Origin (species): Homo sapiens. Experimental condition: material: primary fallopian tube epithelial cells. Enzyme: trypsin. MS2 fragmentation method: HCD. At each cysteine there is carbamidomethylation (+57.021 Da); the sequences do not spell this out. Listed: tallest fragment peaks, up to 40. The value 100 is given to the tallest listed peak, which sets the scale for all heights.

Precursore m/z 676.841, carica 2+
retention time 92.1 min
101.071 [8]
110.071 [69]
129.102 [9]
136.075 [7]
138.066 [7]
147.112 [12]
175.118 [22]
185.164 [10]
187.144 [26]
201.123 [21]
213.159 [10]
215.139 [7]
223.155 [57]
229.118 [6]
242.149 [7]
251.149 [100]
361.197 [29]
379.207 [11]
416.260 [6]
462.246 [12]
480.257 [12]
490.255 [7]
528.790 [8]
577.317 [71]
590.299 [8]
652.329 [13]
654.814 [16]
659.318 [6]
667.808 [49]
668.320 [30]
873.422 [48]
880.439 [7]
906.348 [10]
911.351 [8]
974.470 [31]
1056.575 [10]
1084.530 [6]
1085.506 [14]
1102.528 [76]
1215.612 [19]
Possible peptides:
- HLQTPCAELQR: secure
Calculated monoisotopic mass: 1351.6667 Da | Matched intensity: 62% | Bond coverage: 6 of 10 | Organism: Homo sapiens
Peaks accounted for:
101.071 [8] "immonium Q"
110.071 [69] "immonium H"
129.102 [9] "unassigned"
136.075 [7] "unassigned"
138.066 [7] "unassigned"
147.112 [12] "unassigned"
175.118 [22] "y1"
185.164 [10] "unassigned"
187.144 [26] "unassigned"
201.123 [21] "unassigned"
213.159 [10] "unassigned"
215.139 [7] "unassigned"
223.155 [57] "a2"
229.118 [6] "unassigned"
242.149 [7] "LQ internal"
251.149 [100] "b2"
361.197 [29] "b3-H2O"
379.207 [11] "b3"
416.260 [6] "y3"
462.246 [12] "b4-H2O"
480.257 [12] "b4"
490.255 [7] "unassigned"
528.790 [8] "unassigned"
577.317 [71] "unassigned"
590.299 [8] "unassigned"
652.329 [13] "unassigned"
654.814 [16] "unassigned"
659.318 [6] "unassigned"
667.808 [49] "unassigned"
668.320 [30] "prec-NH3++"
873.422 [48] "y7"
880.439 [7] "unassigned"
906.348 [10] "unassigned"
911.351 [8] "unassigned"
974.470 [31] "y8"
1056.575 [10] "unassigned"
1084.530 [6] "unassigned"
1085.506 [14] "y9-NH3"
1102.528 [76] "y9"
1215.612 [19] "y10"